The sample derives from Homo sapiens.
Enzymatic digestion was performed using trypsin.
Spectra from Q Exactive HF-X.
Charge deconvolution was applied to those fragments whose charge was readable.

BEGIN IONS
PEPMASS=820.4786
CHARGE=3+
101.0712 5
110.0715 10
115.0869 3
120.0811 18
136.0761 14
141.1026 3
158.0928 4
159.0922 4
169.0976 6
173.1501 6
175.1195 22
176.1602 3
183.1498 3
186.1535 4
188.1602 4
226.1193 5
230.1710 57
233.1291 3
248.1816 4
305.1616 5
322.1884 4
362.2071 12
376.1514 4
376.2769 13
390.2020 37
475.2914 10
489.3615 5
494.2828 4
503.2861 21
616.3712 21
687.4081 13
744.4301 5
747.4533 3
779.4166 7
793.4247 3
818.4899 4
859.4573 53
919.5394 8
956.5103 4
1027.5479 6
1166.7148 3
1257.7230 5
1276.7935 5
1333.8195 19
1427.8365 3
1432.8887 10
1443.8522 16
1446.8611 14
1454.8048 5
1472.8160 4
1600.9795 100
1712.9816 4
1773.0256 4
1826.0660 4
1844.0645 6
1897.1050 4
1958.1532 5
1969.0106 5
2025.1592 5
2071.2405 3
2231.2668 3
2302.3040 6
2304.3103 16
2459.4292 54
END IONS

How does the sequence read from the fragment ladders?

Precursor m/z 820.4786, charge 3+, neutral mass 2458.414 Da.

Series: y; read from: C-terminus; start: water plus a proton (19.018):
y1 175.1195: +156.1017 = R
y2 322.1884: +147.0689 = F
y 747.4533: +425.2649 = an unread stretch
y 818.4899: +71.0366 = A
y 919.5394: +101.0495 = T
y 1276.7935: +357.2541 = K(+229.16)
y 1333.8195: +57.0260 = G
y 1432.8887: +99.0692 = V
y 1600.9795: +168.0908 = perhaps A + P (order unknown)
y 1773.0256: +172.0461 = perhaps D + G (order unknown)
y 1844.0645: +71.0389 = A
MH+ minus the last y ion: 615.36 = an unread stretch

Stepping through the b ions from the N-terminus, beginning from a proton (1.007):
b1 390.2020: +389.1947 = C(+57.02) with the terminal +229.16
b2 503.2861: +113.0841 = L/I
b3 616.3712: +113.0851 = L/I
b4 687.4081: +71.0369 = A
b5 744.4301: +57.0220 = G
b6 859.4573: +115.0272 = D
b7 956.5103: +97.0530 = P
b8 1027.5479: +71.0376 = A
b 1712.9816: +685.4337 = an unread stretch
b 1826.0660: +113.0844 = L/I
b 1897.1050: +71.0390 = A
b 2025.1592: +128.0542 = Q
Between the last b ion and the whole peptide (MH+ - H2O): 416.25 = an unread stretch

b 2025.1592 plus y 322.1884 differs from the neutral mass plus two protons by 113.08 = L/I

Match: [+229.1629]-C[+57.0215]ILAGDPAVGK[+229.1629]TALAQIFR, calculated mass 2458.414 Da. These steps cannot tell L from I.

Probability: 99%
Peak annotations: 175.1195 is y1 | 322.1884 is y2 | 747.4533 is y6 | 818.4899 is y7 | 919.5394 is y8 | 1276.7935 is y9 | 1333.8195 is y10 | 1432.8887 is y11 | 1600.9795 is y13 | 1773.0256 is y15 | 1844.0645 is y16 | 390.2020 is b1 | 503.2861 is b2 | 616.3712 is b3 | 687.4081 is b4 | 744.4301 is b5 | 859.4573 is b6 | 956.5103 is b7 | 1027.5479 is b8 | 1712.9816 is b13 | 1826.0660 is b14 | 1897.1050 is b15 | 2025.1592 is b16 | 158.0928 is y1-NH3 | 305.1616 is y2-NH3 | 362.2071 is a1 | 475.2914 is a2 | 2459.4292 is precursor | 141.1026 is int PA-CO | 169.0976 is int PA | 101.0712 is Imm-Q | 120.0811 is Imm-F | 230.1710 is tag ion